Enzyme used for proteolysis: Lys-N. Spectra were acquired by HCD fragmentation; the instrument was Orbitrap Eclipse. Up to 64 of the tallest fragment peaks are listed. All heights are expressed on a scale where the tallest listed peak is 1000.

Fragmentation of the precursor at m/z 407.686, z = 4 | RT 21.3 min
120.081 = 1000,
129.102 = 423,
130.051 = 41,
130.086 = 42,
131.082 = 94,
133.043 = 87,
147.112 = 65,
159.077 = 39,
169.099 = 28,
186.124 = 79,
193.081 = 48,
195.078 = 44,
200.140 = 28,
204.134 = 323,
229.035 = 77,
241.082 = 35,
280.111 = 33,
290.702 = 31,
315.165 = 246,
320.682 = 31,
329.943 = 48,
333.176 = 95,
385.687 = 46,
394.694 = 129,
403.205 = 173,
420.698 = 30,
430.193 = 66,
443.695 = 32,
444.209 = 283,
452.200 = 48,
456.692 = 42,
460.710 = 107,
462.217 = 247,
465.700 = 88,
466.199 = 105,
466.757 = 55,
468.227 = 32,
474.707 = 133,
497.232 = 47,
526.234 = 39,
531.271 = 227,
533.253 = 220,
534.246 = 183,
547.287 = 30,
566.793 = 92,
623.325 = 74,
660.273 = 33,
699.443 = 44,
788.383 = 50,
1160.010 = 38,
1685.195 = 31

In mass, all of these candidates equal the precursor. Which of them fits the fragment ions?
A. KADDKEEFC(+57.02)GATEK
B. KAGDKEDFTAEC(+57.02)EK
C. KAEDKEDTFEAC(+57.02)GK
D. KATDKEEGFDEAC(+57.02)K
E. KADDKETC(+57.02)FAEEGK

Best fit: E
Counting the matched b and y ions gives 4 for A, 3 for B, 4 for C, 2 for D and 11 for E.

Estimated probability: 0.99
Peak identities: 120.081 [immonium F], 129.102 [y1-H2O], 130.086 [y1-NH3], 133.043 [immonium C(cam)], 147.112 [y1], 186.124 [y2-H2O], 200.140 [b2], 204.134 [y2], 315.165 [b3], 333.176 [y3], 385.687 [b7-H2O++], 394.694 [b7++], 430.193 [b4], 444.209 [y4-H2O], 462.217 [y4], 465.700 [b8-H2O++], 466.199 [b8-NH3++], 474.707 [b8++], 533.253 [y5], 788.383 [b7]